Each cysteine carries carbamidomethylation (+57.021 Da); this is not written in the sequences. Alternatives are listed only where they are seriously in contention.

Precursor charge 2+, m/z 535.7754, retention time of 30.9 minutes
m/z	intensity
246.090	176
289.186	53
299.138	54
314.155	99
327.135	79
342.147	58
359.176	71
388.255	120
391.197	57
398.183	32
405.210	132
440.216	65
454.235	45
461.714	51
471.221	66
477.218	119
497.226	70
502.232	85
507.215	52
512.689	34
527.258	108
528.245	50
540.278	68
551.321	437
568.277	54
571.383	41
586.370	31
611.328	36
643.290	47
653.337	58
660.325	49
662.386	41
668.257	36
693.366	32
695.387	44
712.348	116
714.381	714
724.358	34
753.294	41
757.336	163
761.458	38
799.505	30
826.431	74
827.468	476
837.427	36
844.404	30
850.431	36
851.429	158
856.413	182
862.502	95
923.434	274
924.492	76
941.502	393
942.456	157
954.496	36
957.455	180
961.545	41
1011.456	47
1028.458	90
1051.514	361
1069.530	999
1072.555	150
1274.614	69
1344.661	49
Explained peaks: 643.290 [y5] | 757.336 [y6] | 856.413 [y7] | 957.455 [y8] | 527.258 [parent-NH3++]
Peptide call: ITVNYMMAK - 0.90
Modified residues: none
Chemical formula: C47H79N11O13S2
Calculated monoisotopic mass: 1069.5300 Da
Precursor error: +5.8 ppm
Intensity explained: 9%
Protein match: Tyrosine--tRNA ligase (tyrS, A5FMI1)
Residues: 143-151

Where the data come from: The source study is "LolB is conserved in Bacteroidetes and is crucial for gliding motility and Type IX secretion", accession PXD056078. The sample analysed here came from Flavobacterium johnsoniae. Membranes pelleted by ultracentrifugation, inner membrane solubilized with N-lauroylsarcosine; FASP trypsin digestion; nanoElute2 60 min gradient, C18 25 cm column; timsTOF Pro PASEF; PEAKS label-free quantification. The digestion used trypsin. Which instrument? timsTOF Pro.